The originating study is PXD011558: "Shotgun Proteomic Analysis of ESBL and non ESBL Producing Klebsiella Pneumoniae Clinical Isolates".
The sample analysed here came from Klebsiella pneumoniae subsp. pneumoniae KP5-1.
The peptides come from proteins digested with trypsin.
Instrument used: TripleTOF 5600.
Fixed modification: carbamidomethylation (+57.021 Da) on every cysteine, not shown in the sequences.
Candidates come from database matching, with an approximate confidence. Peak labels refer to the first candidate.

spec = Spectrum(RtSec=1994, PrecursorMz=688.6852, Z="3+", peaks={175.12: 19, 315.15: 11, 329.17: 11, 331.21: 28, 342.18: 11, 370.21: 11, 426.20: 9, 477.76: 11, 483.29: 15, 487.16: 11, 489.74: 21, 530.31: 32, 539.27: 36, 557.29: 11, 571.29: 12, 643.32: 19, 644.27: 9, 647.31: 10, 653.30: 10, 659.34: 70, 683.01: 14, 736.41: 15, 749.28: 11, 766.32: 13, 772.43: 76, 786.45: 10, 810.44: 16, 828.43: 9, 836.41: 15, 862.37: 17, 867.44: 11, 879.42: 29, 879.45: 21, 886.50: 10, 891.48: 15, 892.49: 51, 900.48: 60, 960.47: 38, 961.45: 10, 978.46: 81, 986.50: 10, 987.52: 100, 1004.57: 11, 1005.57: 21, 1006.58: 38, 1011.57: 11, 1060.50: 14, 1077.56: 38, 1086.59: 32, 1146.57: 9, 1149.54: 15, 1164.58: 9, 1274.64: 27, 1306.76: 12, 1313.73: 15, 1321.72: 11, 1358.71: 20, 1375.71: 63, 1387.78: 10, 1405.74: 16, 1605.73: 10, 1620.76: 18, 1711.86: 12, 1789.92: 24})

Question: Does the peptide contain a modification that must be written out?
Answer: Modifications to report: none.

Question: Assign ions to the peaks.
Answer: y1 +R at 175.12, y3 +GV at 331.21, y5 +AQ at 530.31, y6 +E at 659.34, y7 +L at 772.43, y8 +Q at 900.48, y9 +S at 987.52, y10 +V at 1086.59, b2 +QW at 315.15, b7 at 766.32, b8 +L at 879.42, b9 +V at 978.46, b9²⁺ at 489.74, b10 +V at 1077.56, b10²⁺ at 539.27, b11 +S at 1164.58, b13 +QL at 1405.74, b16²⁺ +EAQ at 867.44, b7-NH3 at 749.28, b8-NH3 at 862.37, b9-H2O at 960.47, b9-NH3 at 961.45, b10-NH3 at 1060.50, b11-H2O at 1146.57, b12-H2O at 1274.64, p-NH3³⁺ at 683.01

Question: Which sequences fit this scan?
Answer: QWAHGADLVVSQLEAQGVR
Estimated confidence: almost certain

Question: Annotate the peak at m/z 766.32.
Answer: m/z 766.32 is labelled b7, which refers to the first 7 residues (QWAHGAD), charge 1+.

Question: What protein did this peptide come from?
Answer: Acetolactate synthase, catabolic (budB, P27696), residues 9 to 27; number of other genes with the same peptide: 4.

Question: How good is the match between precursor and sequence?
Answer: theoretical_mz=688.6922; error=-10.2 ppm.